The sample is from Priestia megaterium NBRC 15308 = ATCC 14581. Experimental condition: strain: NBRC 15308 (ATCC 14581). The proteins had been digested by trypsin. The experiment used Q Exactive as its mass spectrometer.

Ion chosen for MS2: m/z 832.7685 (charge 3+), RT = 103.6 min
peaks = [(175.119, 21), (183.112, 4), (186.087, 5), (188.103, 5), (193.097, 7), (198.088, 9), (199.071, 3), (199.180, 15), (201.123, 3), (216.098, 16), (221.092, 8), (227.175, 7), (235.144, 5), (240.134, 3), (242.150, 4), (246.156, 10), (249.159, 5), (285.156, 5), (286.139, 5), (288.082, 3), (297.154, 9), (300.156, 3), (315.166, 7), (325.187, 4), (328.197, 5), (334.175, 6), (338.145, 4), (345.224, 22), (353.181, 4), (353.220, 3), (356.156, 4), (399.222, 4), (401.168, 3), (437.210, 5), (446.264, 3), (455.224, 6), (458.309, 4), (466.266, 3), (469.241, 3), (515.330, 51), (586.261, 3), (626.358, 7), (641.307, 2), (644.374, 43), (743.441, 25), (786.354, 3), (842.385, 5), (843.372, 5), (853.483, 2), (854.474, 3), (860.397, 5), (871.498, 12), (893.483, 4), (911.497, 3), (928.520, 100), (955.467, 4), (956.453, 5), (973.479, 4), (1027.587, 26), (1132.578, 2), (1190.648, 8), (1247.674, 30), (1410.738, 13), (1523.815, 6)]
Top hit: NTVSAMQAGILYGYVGQVEGIVAR [confident]
Elemental formula: C110H178N30O34S
Theoretical neutral mass: 2495.2842 Da
Error: -0.2 ppm
Share of listed intensity explained: 90%
Bond coverage: 17 of 23
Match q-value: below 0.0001
Protein match: Type III pantothenate kinase (coaX, A0A0B6ADK2)
Location: 183-206
Taxon: Priestia megaterium
Measured neutral mass: 2495.284 Da
Residues the ladder does not order: N1-T2, S4-G9
Peak identities: y1 +R 175.119, y2 +A 246.156, y3 +V 345.224, y4 +I 458.309, y5 +G 515.330, y6 +E 644.374, y7 +V 743.441, y8 +Q 871.498, y9 +G 928.520, y10 +V 1027.587, y11 +Y 1190.648, y12 +G 1247.674, y13 +Y 1410.738, y14 +L 1523.815, b2 +NT 216.098, b3 +V 315.166, b9 860.397, b10 +I 973.479, y3-NH3 328.197, y6-H2O 626.358, y8-H2O 853.483, y8-NH3 854.474, y9-NH3 911.497, b2-H2O 198.088, b2-NH3 199.071, b3-H2O 297.154, b5-H2O 455.224, b6-H2O 586.261, b9-H2O 842.385, b9-NH3 843.372, b10-H2O 955.467, b10-NH3 956.453, a2 188.103, internal TV-H2O 183.112, internal GQ 186.087, internal YG-CO 193.097, internal IL-CO 199.180, internal TV 201.123, internal YG 221.092, internal IL 227.175, internal AGI 242.150, internal VGQ 285.156, internal VEG 286.139, internal EGI 300.156, internal LYG 334.175, internal VEGI 399.222